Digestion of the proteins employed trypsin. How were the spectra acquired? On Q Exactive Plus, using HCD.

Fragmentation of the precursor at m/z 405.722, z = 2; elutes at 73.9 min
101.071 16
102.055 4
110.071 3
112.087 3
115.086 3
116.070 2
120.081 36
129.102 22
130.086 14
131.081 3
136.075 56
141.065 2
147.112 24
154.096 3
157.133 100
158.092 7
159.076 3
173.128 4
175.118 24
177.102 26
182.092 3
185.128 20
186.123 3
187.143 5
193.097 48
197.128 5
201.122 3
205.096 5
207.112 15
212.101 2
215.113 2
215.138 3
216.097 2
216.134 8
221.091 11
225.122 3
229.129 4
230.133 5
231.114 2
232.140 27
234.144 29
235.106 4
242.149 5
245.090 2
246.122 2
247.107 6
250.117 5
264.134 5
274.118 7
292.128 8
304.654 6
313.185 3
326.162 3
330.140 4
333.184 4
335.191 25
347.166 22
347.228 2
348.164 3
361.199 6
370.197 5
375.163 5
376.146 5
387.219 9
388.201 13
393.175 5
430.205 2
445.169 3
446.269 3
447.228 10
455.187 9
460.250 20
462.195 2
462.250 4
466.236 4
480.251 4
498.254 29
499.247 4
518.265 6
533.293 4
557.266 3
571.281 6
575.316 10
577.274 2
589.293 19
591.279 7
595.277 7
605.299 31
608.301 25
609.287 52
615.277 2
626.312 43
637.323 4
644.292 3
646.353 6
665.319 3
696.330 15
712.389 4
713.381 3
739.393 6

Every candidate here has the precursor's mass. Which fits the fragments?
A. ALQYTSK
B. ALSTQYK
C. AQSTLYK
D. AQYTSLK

Chosen: A (ALQYTSK). Matched b and y ions per candidate: 9 for A, 5 for B, 3 for C and 4 for D.

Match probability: 99%
Peak labels:
m/z 101.071: immonium Q
m/z 129.102: y1-H2O
m/z 130.086: y1-NH3
m/z 136.075: immonium Y
m/z 147.112: y1
m/z 157.133: a2
m/z 185.128: b2
m/z 216.134: y2-H2O
m/z 234.144: y2
m/z 242.149: internal-LQ
m/z 264.134: internal-QY-CO
m/z 292.128: internal-QY
m/z 304.654: y5-H2O 2+
m/z 313.185: b3
m/z 335.191: y3
m/z 361.199: y6-H2O 2+
m/z 370.197: y6 2+
m/z 375.163: internal-QYT-H2O
m/z 393.175: internal-QYT
m/z 498.254: y4
m/z 608.301: y5-H2O
m/z 609.287: y5-NH3
m/z 626.312: y5
m/z 739.393: y6